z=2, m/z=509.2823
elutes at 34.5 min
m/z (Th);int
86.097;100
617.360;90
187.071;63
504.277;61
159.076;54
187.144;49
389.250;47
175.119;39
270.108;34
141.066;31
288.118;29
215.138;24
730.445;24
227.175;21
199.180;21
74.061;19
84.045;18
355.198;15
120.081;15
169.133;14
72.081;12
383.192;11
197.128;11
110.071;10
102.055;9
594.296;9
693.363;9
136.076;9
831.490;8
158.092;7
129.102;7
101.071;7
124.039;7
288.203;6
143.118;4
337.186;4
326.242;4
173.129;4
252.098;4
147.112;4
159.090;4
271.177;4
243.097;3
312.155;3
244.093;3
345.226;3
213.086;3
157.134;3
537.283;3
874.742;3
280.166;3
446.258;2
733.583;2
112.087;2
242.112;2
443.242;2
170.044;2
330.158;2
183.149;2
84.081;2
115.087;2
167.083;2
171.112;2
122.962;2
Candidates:
* GETLLDTLR: 99%
Modifications: none
Elemental formula: C43H76N12O16
Calculated monoisotopic mass: 1016.5502 Da
Precursor mass error: -0.2 ppm
Intensity explained: 77%
Bonds covered: 7 of 8
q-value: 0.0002
Order not shown by the fragments: G1-E2
Fragment matches: 175.12: y1 +R; 288.20: y2 +L; 389.25: y3 +T; 504.28: y4 +D; 617.36: y5 +L; 730.45: y6 +L; 831.49: y7 +T; 187.07: b2 +GE; 288.12: b3 +T; 158.09: y1-NH3; 271.18: y2-NH3; 270.11: b3-H2O; 383.19: b4-H2O; 159.08: a2; 187.14: internal TL-CO; 197.13: internal TL-H2O; 199.18: internal LL-CO; 215.14: internal TL; 227.18: internal LL; 74.06: imm. T; 84.05: imm. E-H2O; 86.10: imm. L/I; 102.06: imm. E; 112.09: imm. R-NH3

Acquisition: Proteins were subjected to digestion with trypsin. The data come from Q Exactive.